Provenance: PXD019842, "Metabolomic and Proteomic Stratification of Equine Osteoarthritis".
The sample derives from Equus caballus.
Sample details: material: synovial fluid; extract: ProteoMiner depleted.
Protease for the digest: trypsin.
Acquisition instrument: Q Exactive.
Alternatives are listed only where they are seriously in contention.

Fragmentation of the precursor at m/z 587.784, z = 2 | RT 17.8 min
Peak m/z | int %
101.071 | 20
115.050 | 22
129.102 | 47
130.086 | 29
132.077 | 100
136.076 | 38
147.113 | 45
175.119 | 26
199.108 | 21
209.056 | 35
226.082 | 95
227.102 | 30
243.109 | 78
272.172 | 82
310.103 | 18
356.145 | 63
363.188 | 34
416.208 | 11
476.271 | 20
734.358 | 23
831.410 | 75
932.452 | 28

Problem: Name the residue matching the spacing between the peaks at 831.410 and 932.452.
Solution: Difference 101.042, in line with threonine (T) (residue mass 101.048).

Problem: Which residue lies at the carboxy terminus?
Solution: K (lysine).

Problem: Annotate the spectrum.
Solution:
  101.071 imm. Q
  129.102 y1-H2O
  130.086 y1-NH3
  147.113 y1
  199.108 internal TP
  226.082 b2-NH3
  227.102 internal PE
  243.109 b2
  356.145 internal PEE
  363.188 y3
  416.208 y7++
  476.271 y4
  734.358 y6
  831.410 y7
  932.452 y8

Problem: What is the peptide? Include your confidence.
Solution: NQTPEELSEK
Certainty: high, 99%
Competing matches: n/a

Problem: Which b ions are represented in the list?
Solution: b2.

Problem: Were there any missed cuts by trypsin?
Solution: Missed sites: 0.